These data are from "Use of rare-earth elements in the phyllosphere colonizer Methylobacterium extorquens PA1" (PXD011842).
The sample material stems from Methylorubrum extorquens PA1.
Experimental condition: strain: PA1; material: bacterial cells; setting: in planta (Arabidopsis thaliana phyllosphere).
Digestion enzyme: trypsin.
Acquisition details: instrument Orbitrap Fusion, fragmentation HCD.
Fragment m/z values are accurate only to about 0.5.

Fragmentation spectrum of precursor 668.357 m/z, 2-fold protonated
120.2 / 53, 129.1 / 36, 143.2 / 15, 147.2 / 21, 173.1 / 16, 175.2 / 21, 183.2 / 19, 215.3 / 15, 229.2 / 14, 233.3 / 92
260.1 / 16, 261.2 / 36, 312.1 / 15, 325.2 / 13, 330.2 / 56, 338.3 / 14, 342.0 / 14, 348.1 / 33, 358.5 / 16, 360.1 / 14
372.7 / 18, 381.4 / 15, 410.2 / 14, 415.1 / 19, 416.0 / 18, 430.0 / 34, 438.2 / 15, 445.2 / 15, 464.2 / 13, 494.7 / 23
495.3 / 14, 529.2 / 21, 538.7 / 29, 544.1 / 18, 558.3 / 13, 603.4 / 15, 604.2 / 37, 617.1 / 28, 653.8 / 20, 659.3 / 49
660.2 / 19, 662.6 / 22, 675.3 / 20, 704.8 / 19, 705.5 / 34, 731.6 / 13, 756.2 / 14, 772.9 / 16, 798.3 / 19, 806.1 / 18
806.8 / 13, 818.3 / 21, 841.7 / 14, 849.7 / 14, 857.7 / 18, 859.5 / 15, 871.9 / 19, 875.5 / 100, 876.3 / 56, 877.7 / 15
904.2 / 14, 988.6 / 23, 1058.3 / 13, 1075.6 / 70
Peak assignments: 175.2: y(1) +R, 312.1: y(2) +H, 604.2: y(4) +YE, 705.5: y(5) +T, 818.3: y(6) +L, 875.5: y(7) +G, 988.6: y(8) +L, 1075.6: y(9) +S, 261.2: b(2) +FL, 348.1: b(3) +S, 330.2: b(3)-H2O, 233.3: a(2), 603.4: a(6), 659.3: precursor-H2O^2, 876.3: y(7) iso1
Hits:
1) FLSLGLTYEHR (confidence 0.99)
Modifications: none
Theoretical neutral mass: 1334.6983 Da
Intensity explained: 42%
Cleavages seen: 8 of 10
Protein: Isocitrate dehydrogenase [NADP] (icd, A0A1S1P833)
Position in protein: 237-247
Stretches of unproven order: F1-L2, Y8-E9